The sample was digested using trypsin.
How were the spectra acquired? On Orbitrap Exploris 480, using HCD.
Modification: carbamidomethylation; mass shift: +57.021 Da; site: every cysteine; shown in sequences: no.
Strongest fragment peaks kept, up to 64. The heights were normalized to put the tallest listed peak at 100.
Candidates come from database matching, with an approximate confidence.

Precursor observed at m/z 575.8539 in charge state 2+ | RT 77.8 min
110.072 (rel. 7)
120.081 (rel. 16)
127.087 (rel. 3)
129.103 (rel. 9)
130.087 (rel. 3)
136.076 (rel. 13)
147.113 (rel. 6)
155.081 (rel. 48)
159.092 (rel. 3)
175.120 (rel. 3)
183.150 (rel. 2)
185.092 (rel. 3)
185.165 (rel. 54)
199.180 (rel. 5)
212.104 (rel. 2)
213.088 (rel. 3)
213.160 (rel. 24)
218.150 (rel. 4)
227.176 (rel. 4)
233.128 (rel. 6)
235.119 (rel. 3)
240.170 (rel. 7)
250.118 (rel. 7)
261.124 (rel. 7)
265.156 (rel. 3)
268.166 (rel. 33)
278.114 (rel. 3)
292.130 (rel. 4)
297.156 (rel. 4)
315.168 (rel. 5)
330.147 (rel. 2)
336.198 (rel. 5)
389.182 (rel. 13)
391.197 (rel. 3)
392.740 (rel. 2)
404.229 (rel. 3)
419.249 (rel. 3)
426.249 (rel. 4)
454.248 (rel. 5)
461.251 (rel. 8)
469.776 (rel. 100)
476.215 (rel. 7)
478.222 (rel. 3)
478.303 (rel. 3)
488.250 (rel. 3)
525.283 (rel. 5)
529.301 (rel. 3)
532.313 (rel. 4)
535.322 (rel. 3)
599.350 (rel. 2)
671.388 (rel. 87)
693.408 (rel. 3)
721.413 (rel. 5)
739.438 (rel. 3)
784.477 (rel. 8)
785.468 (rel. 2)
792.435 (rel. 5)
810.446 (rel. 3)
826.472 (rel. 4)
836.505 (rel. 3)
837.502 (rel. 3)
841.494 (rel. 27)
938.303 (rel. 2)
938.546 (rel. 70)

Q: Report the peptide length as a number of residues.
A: Peptide length = 11 residues.

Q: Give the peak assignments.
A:
- 147.11: y1 +K
- 218.15: y2 +A
- 404.23: y3 +W
- 461.25: y4 +G
- 671.39: y6 +PL
- 336.20: y6 2+
- 784.48: y7 +L
- 392.74: y7 2+
- 841.49: y8 +G
- 938.55: y9 +P
- 469.78: y9 2+
- 213.16: b2 +IV
- 129.10: y1-H2O
- 130.09: y1-NH3
- 185.17: a2
- 127.09: int. PG-CO
- 155.08: int. PG
- 268.17: int. PGL
- 454.25: int. PLGW
- 478.30: int. PGLPL
- 525.28: int. PLGWA
- 535.32: int. PGLPLG
- 159.09: imm(W)

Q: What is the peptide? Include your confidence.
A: IVPGLPLGWAK, probability 99%

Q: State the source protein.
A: Ubiquitin carboxyl-terminal hydrolase 8 (Usp8, Q80U87), residues 609 to 619.

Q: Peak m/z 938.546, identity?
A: That peak, m/z 938.546, is y9: the last 9 residues (PGLPLGWAK), charge 1+.

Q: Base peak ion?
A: m/z 469.776 represents y9 2+, namely the last 9 residues (PGLPLGWAK), charge 2+.